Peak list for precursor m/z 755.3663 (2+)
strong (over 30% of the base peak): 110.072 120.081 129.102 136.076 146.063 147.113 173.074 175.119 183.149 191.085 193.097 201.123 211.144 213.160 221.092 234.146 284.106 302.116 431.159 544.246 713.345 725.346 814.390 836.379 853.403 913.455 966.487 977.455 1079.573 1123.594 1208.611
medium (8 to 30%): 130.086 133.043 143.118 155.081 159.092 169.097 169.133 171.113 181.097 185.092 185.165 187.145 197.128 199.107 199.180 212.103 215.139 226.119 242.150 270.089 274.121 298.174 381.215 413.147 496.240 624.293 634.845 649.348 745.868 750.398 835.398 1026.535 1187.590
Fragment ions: y(1) +K 147.113; y(2) +S 234.146; y(3) +F 381.215; y(4) +D 496.240; y(5) +Q 624.293; y(6) +T 725.346; y(7) +Q 853.403; y(8) +L 966.487; y(9) +L 1079.573; y(10) +E 1208.611; b(2) +(+26)-M(ox)Q 302.116; b(3) +E 431.159; b(4) +L 544.246; y(1)-H2O 129.102; y(1)-NH3 130.086; y(7)-H2O 835.398; y(7)-NH3 836.379; b(2)-H2O 284.106; b(3)-H2O 413.147; a(1) 146.063; a(2) 274.121; int. LQ 242.150; imm(F) 120.081
Likeliest peptide: (+26)-M(ox)QELLQTQDFSK (fair)
Measured neutral mass: 1508.718 Da

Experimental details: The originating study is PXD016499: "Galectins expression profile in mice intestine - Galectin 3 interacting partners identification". This one is from Mus musculus. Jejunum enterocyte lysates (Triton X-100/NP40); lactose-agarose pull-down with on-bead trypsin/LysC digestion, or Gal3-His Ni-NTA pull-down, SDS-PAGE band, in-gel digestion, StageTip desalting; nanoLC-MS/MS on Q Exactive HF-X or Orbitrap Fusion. Sample details: strain: C57BL/6; material: jejunum enterocytes. Proteolytic enzyme: trypsin. MS/MS fragmentation: HCD.